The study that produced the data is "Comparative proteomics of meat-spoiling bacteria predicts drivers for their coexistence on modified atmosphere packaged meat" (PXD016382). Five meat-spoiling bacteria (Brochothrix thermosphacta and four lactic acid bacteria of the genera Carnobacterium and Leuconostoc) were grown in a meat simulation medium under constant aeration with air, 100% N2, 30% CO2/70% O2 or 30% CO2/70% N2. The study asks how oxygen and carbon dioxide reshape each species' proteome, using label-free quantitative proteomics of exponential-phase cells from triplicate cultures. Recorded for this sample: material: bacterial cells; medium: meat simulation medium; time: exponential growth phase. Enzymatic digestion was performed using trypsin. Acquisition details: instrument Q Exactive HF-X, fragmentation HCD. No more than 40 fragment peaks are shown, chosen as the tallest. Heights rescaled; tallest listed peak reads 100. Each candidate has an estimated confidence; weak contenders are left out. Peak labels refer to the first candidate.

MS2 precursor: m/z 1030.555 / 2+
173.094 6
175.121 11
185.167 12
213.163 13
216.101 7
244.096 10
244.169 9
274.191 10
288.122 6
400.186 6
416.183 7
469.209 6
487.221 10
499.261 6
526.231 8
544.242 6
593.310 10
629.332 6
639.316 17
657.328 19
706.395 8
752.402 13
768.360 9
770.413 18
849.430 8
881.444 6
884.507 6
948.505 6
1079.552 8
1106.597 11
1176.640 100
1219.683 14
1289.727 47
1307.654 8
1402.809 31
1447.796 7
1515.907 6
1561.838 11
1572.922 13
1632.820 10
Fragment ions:
175.12 y1
274.19 y2
593.31 y5
706.40 y6
1106.60 y10
1219.68 y11
1447.80 y13
1561.84 y14
400.19 b4
499.26 b5
Proposed peptide: AVDNVNN[Deamidated]IISEAILGFDVR 95%
PTMs: deamidation on N7
Theoretical neutral mass: 2059.0586 Da
Matched intensity: 17%
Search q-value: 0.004
Source protein: Enolase (eno, A0AAW9JYH5)
Organism: Carnobacterium maltaromaticum
Neutral mass: 2059.095 Da